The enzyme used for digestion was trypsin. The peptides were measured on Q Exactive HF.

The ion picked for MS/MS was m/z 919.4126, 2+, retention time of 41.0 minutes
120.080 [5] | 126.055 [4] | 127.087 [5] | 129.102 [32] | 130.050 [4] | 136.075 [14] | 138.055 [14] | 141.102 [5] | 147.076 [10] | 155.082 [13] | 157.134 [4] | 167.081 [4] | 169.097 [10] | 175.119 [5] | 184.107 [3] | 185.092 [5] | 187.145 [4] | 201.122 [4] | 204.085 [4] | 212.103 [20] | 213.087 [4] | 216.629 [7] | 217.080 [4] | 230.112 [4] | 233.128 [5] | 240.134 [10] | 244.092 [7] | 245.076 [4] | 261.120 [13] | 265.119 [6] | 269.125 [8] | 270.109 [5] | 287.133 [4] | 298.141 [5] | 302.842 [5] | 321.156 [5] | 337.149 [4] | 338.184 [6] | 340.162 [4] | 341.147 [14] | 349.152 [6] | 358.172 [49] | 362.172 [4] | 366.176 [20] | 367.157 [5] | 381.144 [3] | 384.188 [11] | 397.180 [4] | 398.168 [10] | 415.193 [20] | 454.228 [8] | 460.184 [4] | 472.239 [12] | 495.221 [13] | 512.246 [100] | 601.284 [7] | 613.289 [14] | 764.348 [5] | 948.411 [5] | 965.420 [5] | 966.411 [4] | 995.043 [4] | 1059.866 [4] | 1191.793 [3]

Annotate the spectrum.
147.076 = y1+, 261.120 = y2+, 358.172 = y3+, 415.193 = y4+, 512.246 = y5+, 613.289 = y6+, 245.076 = b2+, 472.239 = b4+, 601.284 = b5+, 764.348 = b6+, 965.420 = b8+, 130.050 = y1-NH3+, 244.092 = y2-NH3+, 340.162 = y3-H2O+, 341.147 = y3-NH3+, 397.180 = y4-H2O+, 398.168 = y4-NH3+, 495.221 = y5-NH3+, 454.228 = b4-H2O+, 217.080 = a2+, 127.087 = int. PG-CO, 155.082 = int. PG, 184.107 = int. NP-CO, 212.103 = int. NP, 265.119 = int. YT, 269.125 = int. GPN, 362.172 = int. PYT, 366.176 = int. PGPN, 136.075 = imm. Y

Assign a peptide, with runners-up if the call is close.
DEKVEYSNPYTPGPNQ
Chance of being right: 99%

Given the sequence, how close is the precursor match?
With a calculated m/z of 919.4156, the error comes to -3.2 ppm.

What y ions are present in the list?
y1, y2, y3, y4, y5 and y6.

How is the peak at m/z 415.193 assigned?
m/z 415.193: y4+, the last 4 residues (GPNQ), charge 1+.